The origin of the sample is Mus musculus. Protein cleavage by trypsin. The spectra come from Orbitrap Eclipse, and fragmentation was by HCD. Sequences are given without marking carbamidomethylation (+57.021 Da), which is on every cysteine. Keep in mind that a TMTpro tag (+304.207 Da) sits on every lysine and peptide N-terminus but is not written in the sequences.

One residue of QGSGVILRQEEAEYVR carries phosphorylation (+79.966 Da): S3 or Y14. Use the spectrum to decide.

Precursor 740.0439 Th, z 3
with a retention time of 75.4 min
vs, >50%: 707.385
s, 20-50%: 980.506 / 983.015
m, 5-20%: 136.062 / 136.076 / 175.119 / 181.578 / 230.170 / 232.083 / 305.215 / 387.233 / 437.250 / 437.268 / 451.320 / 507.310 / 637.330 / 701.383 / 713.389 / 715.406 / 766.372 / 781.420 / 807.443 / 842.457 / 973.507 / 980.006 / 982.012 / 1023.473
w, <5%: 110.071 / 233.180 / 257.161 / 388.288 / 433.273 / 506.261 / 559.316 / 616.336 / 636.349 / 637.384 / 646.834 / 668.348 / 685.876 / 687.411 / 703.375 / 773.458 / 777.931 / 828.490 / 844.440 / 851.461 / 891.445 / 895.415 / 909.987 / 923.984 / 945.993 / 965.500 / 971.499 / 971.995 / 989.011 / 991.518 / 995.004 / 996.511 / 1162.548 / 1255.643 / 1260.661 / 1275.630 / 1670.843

Modification at S3 explains y5+ at 637.330, y13++ at 781.420 and y8+ at 1023.473; modification at Y14 does not. The site is S3, that is, QGS[+79.9663]GVILRQEEAEYVR.

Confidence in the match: 0.99
Explained peaks: precursor-H3PO4+++ (707.385); b13-H3PO4++ (842.457); y1+ (175.119); b5-H3PO4+ (715.406); y8+ (1023.473); y13++ (781.420); y5+ (637.330); y3+ (437.250); cleaved tag (305.215); y6+ (766.372); Imm-Y (136.076); y10-NH3+ (1275.630); b14-H3PO4++ (923.984); y9-NH3+ (1162.548); y11++ (703.375); b1+ (433.273); y7+ (895.415); b3-H3PO4+ (559.316); y15-H3PO4++ (844.440); b12-H3PO4++ (777.931); b6-H3PO4+ (828.490); y10++ (646.834); b4-H3PO4+ (616.336); y2-NH3+ (257.161); b13++ (891.445)